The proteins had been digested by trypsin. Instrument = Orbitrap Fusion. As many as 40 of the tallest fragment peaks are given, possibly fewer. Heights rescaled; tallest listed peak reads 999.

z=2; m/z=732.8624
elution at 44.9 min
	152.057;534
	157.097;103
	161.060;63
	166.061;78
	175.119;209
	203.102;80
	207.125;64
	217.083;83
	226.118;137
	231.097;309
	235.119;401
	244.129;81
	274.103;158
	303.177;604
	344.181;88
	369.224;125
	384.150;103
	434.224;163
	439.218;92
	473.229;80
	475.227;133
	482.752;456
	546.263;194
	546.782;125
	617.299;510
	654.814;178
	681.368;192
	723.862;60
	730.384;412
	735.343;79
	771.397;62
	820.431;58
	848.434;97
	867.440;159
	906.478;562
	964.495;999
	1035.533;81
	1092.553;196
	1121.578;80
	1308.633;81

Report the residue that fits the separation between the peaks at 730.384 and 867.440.
Gap: 137.056 | Match: histidine (H) | Residue mass: 137.059

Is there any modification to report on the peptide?
No modifications to list.

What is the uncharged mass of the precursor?
First m/z − 1.00728, then × 2: 1463.710 Da.

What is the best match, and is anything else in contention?
1) GVSEGAPHLAAGDGAR: 99%

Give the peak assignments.
175.119 = y1 +R, 303.177 = y3 +GA, 475.227 = y5 +GD, 546.263 = y6 +A, 617.299 = y7 +A, 730.384 = y8 +L, 867.440 = y9 +H, 434.224 = y9 2+, 964.495 = y10 +P, 482.752 = y10 2+, 1035.533 = y11 +A, 1092.553 = y12 +G, 546.782 = y12 2+, 1308.633 = y14 +SE, 654.814 = y14 2+, 157.097 = b2 +GV, 244.129 = b3 +S, 735.343 = b8, 848.434 = b9 +L, 226.118 = b3-H2O, 820.431 = a9, 723.862 = precursor-H2O 2+, 207.125 = PH-CO internal, 217.083 = SE internal, 235.119 = PH internal, 274.103 = SEG internal
Likely also present: TELSQPQPTNPPR [z=2] - 231.097 = b2, 344.181 = b3, 369.224 = y3, 681.368 = y6, 906.478 = y8